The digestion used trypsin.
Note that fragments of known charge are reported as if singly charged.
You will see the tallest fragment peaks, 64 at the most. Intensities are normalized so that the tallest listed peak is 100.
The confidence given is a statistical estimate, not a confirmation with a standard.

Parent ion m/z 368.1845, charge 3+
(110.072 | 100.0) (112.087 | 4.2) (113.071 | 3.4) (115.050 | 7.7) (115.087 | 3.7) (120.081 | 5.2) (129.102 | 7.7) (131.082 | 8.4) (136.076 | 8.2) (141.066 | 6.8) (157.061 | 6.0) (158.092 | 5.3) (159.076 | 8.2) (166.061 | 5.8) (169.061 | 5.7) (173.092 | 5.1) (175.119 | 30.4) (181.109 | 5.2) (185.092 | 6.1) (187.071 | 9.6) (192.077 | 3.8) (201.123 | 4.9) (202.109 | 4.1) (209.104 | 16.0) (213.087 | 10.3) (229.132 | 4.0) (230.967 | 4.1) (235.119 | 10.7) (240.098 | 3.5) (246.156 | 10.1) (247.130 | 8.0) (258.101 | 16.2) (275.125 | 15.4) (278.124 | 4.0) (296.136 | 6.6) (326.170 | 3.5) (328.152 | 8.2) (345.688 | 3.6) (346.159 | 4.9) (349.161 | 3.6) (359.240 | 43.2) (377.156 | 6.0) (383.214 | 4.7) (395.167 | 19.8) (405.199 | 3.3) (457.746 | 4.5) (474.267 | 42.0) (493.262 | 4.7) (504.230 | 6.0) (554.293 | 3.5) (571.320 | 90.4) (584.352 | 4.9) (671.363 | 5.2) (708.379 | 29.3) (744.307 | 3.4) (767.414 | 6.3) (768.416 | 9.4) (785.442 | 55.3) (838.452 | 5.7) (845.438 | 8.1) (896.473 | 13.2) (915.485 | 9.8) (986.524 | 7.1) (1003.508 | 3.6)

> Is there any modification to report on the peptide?
Yes. What should be reported: formylation on the N-terminus.

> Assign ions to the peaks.
175.119  y1 +R
246.156  y2 +A
359.240  y3 +L
474.267  y4 +D
571.320  y5 +P
708.379  y6 +H
845.438  y7 +H
1003.508  y9 +SA
187.071  b2 +(+27.99)-AS
395.167  b4 +AH
744.307  b7 +HPD
158.092  y1-17
229.132  y2-17
554.293  y5-17
345.688  y6-18^2
169.061  b2-18
240.098  b3-18
377.156  b4-18
159.076  a2
181.109  int AH-28
185.092  int PD-28
209.104  int AH
213.087  int PD
235.119  int HP
247.130  int HH-28
275.125  int HH
278.124  int SAH-18
296.136  int SAH
326.170  int PDL
346.159  int AHH
110.072  Imm-H
112.087  Imm-R-17

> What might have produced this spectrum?
  (+27.99)-ASAHHPDLAR (prob. 0.90)

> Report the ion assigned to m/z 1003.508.
Ion: y9. m/z: 1003.508. Corresponds to the last 9 residues (SAHHPDLAR), charge 1+.

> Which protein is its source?
26S proteasome non-ATPase regulatory subunit 13 (LOC118280467, A0A2H1VPB4, Spodoptera frugiperda), residues 263 to 272.

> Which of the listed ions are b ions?
b2, b4 and b7.